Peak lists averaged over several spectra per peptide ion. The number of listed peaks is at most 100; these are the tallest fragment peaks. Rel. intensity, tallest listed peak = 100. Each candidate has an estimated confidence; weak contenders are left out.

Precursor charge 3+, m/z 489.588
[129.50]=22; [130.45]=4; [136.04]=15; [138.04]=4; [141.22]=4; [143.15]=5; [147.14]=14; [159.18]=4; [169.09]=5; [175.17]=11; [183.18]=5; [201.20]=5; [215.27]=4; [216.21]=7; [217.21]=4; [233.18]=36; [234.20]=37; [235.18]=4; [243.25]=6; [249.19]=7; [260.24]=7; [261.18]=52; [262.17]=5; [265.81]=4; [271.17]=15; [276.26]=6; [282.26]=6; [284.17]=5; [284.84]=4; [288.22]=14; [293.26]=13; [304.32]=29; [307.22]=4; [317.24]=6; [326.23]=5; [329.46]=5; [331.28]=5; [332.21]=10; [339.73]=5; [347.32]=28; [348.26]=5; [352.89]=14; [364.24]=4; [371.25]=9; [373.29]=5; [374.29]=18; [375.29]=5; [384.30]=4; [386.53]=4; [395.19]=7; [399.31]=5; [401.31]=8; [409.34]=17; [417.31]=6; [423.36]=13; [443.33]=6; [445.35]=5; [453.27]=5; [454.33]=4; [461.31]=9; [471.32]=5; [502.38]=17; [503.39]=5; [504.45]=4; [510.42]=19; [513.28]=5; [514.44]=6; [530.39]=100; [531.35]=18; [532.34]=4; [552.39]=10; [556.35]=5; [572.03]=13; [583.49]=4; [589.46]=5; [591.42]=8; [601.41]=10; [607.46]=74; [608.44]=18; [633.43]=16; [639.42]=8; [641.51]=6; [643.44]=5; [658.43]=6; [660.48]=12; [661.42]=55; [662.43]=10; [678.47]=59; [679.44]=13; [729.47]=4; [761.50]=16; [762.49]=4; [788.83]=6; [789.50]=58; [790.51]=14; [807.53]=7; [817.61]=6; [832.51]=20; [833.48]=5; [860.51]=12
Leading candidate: MRLEMQAPYISK (near certain)
Theoretical neutral mass: 1465.7421 Da
Explained intensity: 54%
Backbone bonds with an ion: 10 of 11
Order not fixed by the main ion series: M1-R2
Ions assigned: 136.04 -> immonium Y, 147.14 -> y1, 216.21 -> y2-H2O, 234.20 -> y2, 260.24 -> a2, 271.17 -> b2-NH3, 288.22 -> b2, 304.32 -> y5++, 347.32 -> y3, 373.29 -> a3, 384.30 -> b3-NH3, 401.31 -> b3, 502.38 -> a4, 510.42 -> y4, 530.39 -> b4, 531.35 -> b4 M+1, 589.46 -> y5-H2O, 607.46 -> y5, 608.44 -> y5 M+1, 633.43 -> a5, 643.44 -> b5-H2O, 661.42 -> b5, 662.43 -> b5 M+1, 678.47 -> y6, 679.44 -> y6 M+1, 789.50 -> b6, 790.51 -> b6 M+1, 860.51 -> b7

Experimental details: The analysed material came from Zea mays. The technique used to fragment the peptides was HCD. Low-resolution MS/MS; allow 0.5 m/z on fragment masses.